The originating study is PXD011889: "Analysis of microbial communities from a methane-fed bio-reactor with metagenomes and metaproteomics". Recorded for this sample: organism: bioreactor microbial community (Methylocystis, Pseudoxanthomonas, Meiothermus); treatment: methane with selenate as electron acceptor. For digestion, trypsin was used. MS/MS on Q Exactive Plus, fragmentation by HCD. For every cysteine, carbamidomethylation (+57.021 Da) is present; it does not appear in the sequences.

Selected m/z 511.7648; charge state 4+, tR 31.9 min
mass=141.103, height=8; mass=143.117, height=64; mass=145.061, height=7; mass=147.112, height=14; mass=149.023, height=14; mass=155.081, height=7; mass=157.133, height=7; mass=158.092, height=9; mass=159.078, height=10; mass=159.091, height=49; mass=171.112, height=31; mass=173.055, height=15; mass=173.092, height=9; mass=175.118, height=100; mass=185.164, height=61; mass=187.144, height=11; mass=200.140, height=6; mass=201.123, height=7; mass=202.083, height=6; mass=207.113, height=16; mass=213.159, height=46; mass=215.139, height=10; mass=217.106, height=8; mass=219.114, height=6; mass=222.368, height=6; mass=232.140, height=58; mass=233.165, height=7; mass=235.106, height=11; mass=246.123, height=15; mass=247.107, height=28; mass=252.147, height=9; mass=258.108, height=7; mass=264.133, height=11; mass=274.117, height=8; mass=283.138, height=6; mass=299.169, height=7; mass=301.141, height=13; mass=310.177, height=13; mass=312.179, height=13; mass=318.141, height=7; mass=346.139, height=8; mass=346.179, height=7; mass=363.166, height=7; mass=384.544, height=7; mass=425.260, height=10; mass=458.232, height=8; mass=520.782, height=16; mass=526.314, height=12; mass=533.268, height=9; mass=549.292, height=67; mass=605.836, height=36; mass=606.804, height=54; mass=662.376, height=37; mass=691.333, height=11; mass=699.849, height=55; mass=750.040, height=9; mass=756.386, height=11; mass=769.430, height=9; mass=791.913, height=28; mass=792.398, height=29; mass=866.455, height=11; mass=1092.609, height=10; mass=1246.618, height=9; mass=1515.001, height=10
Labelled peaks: {"175.118": "y1", "312.179": "y2", "425.260": "y3", "526.314": "y4", "769.430": "y7", "520.782": "y9++", "606.804": "y11++", "699.849": "y12++", "756.386": "y13++", "791.913": "y14++", "171.112": "b2", "299.169": "b3", "533.268": "b5", "158.092": "y1-NH3", "866.455": "y8-H2O", "691.333": "y12-NH3++", "143.117": "a2", "145.061": "internal GS", "173.055": "internal GD", "187.144": "internal TI-CO", "201.123": "internal VT", "207.113": "internal YA-CO", "215.139": "internal TI", "235.106": "internal YA", "363.166": "internal QYA", "159.091": "W immonium"}
Shortlist: {"AVQYALWGDRDGSVTIHR": "50%", "AVQYAIWGDRDGSVTIHR": "50%"}
The I/L forms fit the peaks equally well.